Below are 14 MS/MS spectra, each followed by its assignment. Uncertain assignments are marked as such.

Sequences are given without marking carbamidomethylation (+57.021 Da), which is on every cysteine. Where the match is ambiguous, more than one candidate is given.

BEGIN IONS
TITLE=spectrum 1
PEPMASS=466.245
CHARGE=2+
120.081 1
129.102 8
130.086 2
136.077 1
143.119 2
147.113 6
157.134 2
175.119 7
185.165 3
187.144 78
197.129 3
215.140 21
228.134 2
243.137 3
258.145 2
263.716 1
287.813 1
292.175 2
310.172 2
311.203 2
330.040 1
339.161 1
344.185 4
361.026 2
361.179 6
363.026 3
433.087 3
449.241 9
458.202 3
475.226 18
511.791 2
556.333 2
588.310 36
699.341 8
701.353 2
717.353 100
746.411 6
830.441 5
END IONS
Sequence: TLEINGER
Match confidence: very likely, 95%
Order not fixed by the main ion series: G6-E7
Fragment ions: 717.353: y(6) | 187.144: a(2) | 588.310: y(5) | 215.140: b(2) | 475.226: y(4) | 699.341: y(6)-18 | 175.119: y(1) | 361.179: y(3) | 830.441: y(7) | 344.185: b(3) | 458.202: y(4)-17 | 197.129: b(2)-18 | 243.137: int(LE) | 228.134: int(IN)

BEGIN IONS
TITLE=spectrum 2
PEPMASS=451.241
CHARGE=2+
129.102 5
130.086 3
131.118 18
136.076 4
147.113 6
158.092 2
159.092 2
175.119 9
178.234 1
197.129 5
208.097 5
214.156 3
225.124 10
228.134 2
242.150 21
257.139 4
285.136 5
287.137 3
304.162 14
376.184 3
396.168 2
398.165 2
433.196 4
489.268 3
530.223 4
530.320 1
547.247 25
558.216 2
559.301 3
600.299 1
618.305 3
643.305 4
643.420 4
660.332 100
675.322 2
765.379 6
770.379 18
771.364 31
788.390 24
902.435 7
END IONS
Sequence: LQLNEER
Match confidence: near certain, 98%
Order not fixed by the main ion series: N4-E5
Fragment ions: 660.332: y(5) | 771.364: y(6)-17 | 547.247: y(4) | 788.390: y(6) | 242.150: b(2) | 770.379: y(6)-18 | 304.162: y(2) | 225.124: b(2)-17 | 175.119: y(1) | 530.223: y(4)-17 | 643.305: y(5)-17 | 214.156: a(2) | 287.137: y(2)-17 | 158.092: y(1)-17 | 228.134: int(LN)

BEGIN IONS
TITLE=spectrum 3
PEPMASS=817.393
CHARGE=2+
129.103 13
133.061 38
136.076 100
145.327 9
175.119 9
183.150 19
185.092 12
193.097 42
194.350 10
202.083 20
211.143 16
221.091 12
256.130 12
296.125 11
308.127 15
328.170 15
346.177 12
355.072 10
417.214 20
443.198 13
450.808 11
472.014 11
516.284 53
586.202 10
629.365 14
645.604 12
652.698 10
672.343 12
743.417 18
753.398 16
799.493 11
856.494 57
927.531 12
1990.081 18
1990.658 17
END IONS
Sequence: none found

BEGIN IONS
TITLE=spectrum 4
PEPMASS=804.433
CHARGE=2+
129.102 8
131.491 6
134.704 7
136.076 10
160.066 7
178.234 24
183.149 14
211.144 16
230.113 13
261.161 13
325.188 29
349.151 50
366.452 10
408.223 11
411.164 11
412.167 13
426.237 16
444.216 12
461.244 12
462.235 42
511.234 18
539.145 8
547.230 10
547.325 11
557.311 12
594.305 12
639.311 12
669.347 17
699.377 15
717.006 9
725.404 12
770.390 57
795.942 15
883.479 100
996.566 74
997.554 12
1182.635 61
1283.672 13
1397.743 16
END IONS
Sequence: no peptide assigned

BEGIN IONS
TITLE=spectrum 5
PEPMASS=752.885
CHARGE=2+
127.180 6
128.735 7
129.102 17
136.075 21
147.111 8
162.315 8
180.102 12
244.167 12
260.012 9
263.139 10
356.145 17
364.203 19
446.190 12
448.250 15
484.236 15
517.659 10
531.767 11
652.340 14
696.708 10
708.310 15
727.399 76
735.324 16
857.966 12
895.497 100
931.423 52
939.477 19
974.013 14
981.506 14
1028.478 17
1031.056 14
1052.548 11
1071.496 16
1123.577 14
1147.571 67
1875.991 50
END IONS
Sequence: none found

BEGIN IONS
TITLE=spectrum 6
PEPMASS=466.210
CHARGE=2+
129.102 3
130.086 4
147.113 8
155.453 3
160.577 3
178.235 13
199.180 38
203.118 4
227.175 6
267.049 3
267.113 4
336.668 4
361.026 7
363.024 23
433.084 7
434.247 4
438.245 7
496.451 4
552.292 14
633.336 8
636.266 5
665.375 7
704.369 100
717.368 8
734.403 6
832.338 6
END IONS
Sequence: no confident match

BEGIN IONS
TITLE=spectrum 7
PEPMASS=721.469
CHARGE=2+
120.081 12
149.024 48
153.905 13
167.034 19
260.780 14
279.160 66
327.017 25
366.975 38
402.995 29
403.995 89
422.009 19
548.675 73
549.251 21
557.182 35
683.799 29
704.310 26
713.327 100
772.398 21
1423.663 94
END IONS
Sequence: not identified

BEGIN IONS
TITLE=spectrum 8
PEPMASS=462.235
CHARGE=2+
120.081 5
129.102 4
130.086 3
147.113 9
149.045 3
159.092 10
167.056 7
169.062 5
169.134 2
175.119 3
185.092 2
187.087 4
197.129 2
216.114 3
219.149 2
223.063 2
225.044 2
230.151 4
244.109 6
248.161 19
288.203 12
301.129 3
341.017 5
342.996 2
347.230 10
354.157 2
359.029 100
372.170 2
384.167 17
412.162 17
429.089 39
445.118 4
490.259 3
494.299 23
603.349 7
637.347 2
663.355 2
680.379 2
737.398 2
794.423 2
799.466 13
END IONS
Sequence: EGGWFVTK
Match confidence: near certain, 99%
Order not fixed by the main ion series: none
Fragment ions: 494.299: y(4) | 248.161: y(2) | 412.162: b(4)-18 | 347.230: y(3) | 159.092: imm W | 147.113: y(1) | 169.062: b(2)-18 | 120.081: imm F | 129.102: y(1)-18 | 230.151: y(2)-18 | 130.086: y(1)-17 | 301.129: int(GGW) | 737.398: y(6) | 663.355: y(5)-17 | 680.379: y(5) | 794.423: y(7)

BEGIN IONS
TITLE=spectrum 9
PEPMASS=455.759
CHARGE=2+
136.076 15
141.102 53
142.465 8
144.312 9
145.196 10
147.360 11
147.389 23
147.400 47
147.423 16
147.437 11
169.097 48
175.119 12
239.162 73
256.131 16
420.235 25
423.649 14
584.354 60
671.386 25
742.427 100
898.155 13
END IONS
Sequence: APASPALQR
Match confidence: very likely, 95%
Taxon: Trichoplusia ni
Order not fixed by the main ion series: A1-P2, P5-Q8
Fragment ions: 742.427: y(7) | 584.354: y(5) | 141.102: a(2) | 169.097: b(2) | 671.386: y(6) | 256.131: int(PAS) | 175.119: y(1)

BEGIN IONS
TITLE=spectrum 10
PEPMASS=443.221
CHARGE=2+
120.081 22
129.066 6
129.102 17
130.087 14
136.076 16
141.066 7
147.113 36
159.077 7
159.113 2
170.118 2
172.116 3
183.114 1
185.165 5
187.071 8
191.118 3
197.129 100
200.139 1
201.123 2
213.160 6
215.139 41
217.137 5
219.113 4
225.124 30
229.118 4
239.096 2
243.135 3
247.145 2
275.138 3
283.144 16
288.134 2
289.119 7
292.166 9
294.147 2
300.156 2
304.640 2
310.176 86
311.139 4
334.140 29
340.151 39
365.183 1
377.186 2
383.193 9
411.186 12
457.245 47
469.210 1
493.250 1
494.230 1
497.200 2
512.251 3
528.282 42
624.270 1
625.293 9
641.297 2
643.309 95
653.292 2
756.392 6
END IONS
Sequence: ELDAFYK
Match confidence: near certain, 98%
Taxon: Trichoplusia ni
Order not fixed by the main ion series: none
Fragment ions: 643.309: y(5) | 310.176: y(2) | 457.245: y(3) | 528.282: y(4) | 215.139: a(2) | 340.151: b(3)-18 | 147.113: y(1) | 225.124: b(2)-18 | 334.140: int(DAF) | 120.081: imm F | 129.102: y(1)-18 | 283.144: int(FY-28) | 136.076: imm Y | 130.087: y(1)-17 | 411.186: b(4)-18 | 625.293: y(5)-18 | 292.166: y(2)-18 | 187.071: int(DA) | 159.077: int(DA-28) | 756.392: y(6) | 219.113: int(AF) | 229.118: int(LD) | 311.139: int(FY) | 191.118: int(AF-28) | 243.135: b(2) | 300.156: int(LDA) | 201.123: int(LD-28)

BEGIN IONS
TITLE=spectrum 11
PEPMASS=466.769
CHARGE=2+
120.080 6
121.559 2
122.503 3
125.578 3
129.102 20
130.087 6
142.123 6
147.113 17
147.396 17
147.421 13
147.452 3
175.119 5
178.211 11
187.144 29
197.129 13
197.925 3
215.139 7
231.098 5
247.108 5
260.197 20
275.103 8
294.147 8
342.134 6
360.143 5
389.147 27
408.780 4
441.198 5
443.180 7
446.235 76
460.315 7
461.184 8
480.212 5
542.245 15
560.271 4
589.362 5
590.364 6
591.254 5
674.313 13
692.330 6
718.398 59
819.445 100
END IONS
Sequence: ITEETVIK
Match confidence: very likely, 95%
Taxon: Trichoplusia ni
Order not fixed by the main ion series: T5-V6
Fragment ions: 819.445: y(7) | 718.398: y(6) | 187.144: a(2) | 129.102: y(1)-18 | 260.197: y(2) | 147.113: y(1) | 197.129: b(2)-18 | 461.184: int(TEET) | 215.139: b(2) | 460.315: y(4) | 130.087: y(1)-17 | 231.098: int(TE) | 589.362: y(5) | 360.143: int(TEE)

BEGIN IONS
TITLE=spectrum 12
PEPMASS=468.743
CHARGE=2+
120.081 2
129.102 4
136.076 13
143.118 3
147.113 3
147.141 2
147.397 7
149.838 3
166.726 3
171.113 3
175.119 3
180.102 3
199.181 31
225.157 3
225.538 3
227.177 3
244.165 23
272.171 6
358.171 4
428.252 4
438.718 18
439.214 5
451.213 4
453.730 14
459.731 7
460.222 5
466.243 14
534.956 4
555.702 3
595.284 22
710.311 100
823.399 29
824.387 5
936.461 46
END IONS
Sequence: ILDEFGSR
Match confidence: very likely, 90%
Taxon: Trichoplusia ni
Order not fixed by the main ion series: F5-S7
Fragment ions: 710.311: y(6) | 199.181: a(2) | 823.399: y(7) | 595.284: y(5) | 466.243: y(4) | 459.731: prec-18^2 | 175.119: y(1) | 227.177: b(2) | 120.081: imm F

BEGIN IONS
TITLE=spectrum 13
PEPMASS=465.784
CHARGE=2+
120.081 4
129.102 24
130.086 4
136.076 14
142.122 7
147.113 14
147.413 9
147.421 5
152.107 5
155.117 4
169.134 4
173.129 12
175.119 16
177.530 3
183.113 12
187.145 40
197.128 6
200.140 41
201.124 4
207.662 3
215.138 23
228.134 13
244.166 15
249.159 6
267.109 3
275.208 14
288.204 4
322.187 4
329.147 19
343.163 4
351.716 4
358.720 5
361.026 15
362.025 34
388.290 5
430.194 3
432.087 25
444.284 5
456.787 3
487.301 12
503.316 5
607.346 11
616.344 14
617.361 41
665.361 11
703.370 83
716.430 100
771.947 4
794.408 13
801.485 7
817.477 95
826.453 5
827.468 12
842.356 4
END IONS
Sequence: LTVNDLKK
Match confidence: near certain, 99%
Order not fixed by the main ion series: none
Fragment ions: 716.430: y(6) | 817.477: y(7) | 617.361: y(5) | 187.145: a(2) | 129.102: y(1)-18 | 215.138: b(2) | 329.147: int(VND) | 147.113: y(1) | 275.208: y(2) | 173.129: int(TV-28) | 183.113: int(TV-18) | 197.128: b(2)-18 | 388.290: y(3) | 503.316: y(4) | 358.720: y(6)^2 | 343.163: int(NDL) | 130.086: y(1)-17 | 201.124: int(TV) | 430.194: int(TVND) | 456.787: prec-18^2

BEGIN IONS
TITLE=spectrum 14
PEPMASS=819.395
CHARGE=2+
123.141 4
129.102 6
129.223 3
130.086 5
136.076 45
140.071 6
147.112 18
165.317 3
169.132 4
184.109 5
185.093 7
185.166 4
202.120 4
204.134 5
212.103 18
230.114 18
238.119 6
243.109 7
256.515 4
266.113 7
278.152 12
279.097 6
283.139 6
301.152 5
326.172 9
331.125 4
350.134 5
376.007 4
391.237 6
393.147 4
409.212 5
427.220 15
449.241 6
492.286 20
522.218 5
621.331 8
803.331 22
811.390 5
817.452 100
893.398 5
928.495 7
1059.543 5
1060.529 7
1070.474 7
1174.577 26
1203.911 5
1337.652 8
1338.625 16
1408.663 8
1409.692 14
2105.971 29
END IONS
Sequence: unassigned

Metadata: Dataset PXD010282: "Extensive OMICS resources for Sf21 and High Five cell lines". The study covers Spodoptera frugiperda and Trichoplusia ni. enzyme=trypsin. Multiply charged fragments may be listed at their singly charged m/z, since the data were charge-deconvoluted.